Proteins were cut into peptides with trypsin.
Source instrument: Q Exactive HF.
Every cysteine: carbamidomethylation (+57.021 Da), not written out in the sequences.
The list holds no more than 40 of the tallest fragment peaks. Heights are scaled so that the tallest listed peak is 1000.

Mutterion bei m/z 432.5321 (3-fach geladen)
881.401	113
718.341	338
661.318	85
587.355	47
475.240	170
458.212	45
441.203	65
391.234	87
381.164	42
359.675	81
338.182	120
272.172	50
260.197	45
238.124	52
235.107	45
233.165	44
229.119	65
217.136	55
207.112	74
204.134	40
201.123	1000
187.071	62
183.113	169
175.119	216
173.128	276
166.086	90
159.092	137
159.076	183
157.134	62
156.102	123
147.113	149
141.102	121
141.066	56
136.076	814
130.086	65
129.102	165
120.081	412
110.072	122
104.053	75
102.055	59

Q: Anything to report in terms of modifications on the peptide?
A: No, none.

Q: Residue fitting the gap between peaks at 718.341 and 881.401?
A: That is a gap of 163.060, so it matches tyrosine (Y) (residue mass 163.063).

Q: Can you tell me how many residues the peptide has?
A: It contains 10 residues.

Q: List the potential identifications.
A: DIDAYGWHYR
Estimated confidence: high

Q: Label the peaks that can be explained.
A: 175.119 y_1+; 338.182 y_2+; 475.240 y_3+; 238.124 y_3++; 661.318 y_4+; 718.341 y_5+; 359.675 y_5++; 881.401 y_6+; 441.203 y_6++; 229.119 b_2+; 458.212 y_3-NH3+; 201.123 a_2+; 159.076 DA-CO internal; 187.071 DA internal; 207.112 AY-CO internal; 235.107 AY internal; 381.164 GWH internal; 110.072 imm(H); 136.076 imm(Y); 159.092 imm(W)

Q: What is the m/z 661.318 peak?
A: The annotation at m/z 661.318 is y_4+, which stands for the last 4 residues (WHYR), charge 1+.

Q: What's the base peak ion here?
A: Assignment for m/z 201.123: a_2+, i.e. the first 2 residues (DI), charge 1+, minus CO.

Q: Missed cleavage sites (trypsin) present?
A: Zero.

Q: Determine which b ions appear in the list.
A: b2.